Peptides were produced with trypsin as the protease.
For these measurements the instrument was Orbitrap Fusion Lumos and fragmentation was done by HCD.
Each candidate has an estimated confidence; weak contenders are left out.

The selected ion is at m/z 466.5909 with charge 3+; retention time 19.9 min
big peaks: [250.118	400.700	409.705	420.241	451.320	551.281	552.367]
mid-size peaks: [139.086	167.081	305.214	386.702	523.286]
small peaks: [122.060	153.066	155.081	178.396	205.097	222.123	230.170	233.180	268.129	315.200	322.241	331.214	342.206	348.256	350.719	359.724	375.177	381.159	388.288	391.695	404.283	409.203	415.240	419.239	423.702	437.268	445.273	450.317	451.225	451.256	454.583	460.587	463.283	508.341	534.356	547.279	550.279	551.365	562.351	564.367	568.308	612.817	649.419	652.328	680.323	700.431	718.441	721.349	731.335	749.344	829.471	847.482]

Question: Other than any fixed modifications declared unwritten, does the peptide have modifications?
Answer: Yes. Modification list: a TMTpro tag on the N-terminus, dehydration on S4 and a TMTpro tag on K7.

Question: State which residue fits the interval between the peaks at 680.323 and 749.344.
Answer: The observed gap, 69.021, agrees with the residue mass of serine (S) with dehydration, 69.021.

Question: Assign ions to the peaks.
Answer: 139.09 = int(S(-h2o)P-CO), 167.08 = int(S(-h2o)P), 250.12 = int(S(-h2o)PT-H2O), 268.13 = int(S(-h2o)PT), 305.21 = tag ion, 350.72 = y4-H2O 2+, 359.72 = y4 2+, 415.24 = y5-H2O 2+, 420.24 = b1, 451.32 = y1, 460.59 = precursor-H2O 3+, 523.29 = a2, 534.36 = y2-H2O, 551.28 = b2, 552.37 = y2, 649.42 = y3, 652.33 = a3, 680.32 = b3, 700.43 = y4-H2O, 718.44 = y4, 721.35 = a4, 731.34 = b4-H2O, 749.34 = b4, 829.47 = y5-H2O, 847.48 = y5

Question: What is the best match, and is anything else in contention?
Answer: (tmtpro)-DMES(-h2o)PTK(tmtpro) (prob. 90%)

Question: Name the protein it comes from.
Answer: Microtubule-associated protein 4 (MAP4, P27816), residues 277 to 283.

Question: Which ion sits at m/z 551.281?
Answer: m/z 551.281 is assigned as b2, that is, the first 2 residues (DM), charge 1+.

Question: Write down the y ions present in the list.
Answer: y1, y2, y3, y4 and y5.